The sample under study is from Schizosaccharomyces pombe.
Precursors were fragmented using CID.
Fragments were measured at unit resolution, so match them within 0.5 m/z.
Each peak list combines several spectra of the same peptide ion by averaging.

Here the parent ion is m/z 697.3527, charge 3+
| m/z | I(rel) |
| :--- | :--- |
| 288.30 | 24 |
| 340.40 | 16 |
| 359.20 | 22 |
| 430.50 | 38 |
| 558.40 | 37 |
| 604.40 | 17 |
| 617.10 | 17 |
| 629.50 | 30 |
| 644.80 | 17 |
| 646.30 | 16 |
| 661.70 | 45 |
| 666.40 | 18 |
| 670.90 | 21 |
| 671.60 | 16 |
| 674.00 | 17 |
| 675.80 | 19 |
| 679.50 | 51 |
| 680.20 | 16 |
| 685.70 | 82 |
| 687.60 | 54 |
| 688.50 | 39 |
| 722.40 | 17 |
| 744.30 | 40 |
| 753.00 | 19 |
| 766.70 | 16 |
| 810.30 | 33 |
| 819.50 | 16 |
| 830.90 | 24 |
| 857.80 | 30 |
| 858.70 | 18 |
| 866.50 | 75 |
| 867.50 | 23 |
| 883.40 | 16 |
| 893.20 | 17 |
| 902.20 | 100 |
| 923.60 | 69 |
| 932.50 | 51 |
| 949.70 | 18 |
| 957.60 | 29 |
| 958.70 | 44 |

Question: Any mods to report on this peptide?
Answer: Yes, the peptide carries oxidation on M10.

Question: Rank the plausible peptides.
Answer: IIILDEADSM[Oxidation]TQDAQAALR
Confidence in the match: very strong

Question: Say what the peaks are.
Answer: y2+ at 288.30, y3+ at 359.20, y4+ at 430.50, y5+ at 558.40, y6+ at 629.50, y7+ at 744.30, y11++ at 604.40, y12++ at 661.70, y15++ at 819.50, y17++ at 932.50, b3+ at 340.40, b8+ at 883.40, b12++ at 674.00, b15++ at 830.90, b16++ at 866.50, b17++ at 902.20, b18++ at 958.70, y14-H2O++ at 753.00, b6-H2O+ at 679.50, b13-H2O++ at 722.40, b17-H2O++ at 893.20, b18-H2O++ at 949.70